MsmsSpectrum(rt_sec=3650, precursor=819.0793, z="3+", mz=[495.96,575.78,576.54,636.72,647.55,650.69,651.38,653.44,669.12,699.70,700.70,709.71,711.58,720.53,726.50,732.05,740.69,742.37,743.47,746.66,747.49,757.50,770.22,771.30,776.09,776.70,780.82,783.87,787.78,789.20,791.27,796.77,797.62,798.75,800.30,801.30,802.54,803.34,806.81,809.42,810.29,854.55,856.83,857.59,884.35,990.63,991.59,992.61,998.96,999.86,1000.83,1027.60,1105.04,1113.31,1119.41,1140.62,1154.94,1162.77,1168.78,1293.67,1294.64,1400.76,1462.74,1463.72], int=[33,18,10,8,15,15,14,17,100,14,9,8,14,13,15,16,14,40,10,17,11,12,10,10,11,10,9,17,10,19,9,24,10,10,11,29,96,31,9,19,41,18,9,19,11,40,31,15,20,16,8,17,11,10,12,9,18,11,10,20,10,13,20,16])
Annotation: 1119.41 b19++, 1154.94 b20++ +A, 732.05 b13-H2O++
Best match: RLVEENGTEHEGELDRYPLAK (confidence 90%)
PTMs: none
Precursor error: +0.9 ppm
Bond coverage: 2 of 20
Protein: DNA-directed RNA polymerase (rpoB, A0A7Z1SBX5)
Position in protein: 493-513

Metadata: Sample organism: Staphylococcus aureus subsp. aureus str. Newman. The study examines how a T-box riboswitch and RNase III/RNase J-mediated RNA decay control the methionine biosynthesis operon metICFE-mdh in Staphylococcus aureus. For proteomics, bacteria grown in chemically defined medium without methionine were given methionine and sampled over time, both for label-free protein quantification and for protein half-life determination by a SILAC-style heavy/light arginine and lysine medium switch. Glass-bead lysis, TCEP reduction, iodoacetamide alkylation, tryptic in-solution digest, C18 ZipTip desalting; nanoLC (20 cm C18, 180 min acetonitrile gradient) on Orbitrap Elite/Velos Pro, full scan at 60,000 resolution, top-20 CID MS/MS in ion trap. Sample conditions: strain: Newman; material: cells; medium: chemically defined medium without methionine; treatment: methionine addition after methionine deprivation; dose: 10 mM methionine; time: 240 min after methionine addition; method: Orbitrap Elite, label-free. The proteins were cleaved with trypsin. Which fragmentation method? CID. Fragment masses are of low resolution, good to about 0.5 m/z.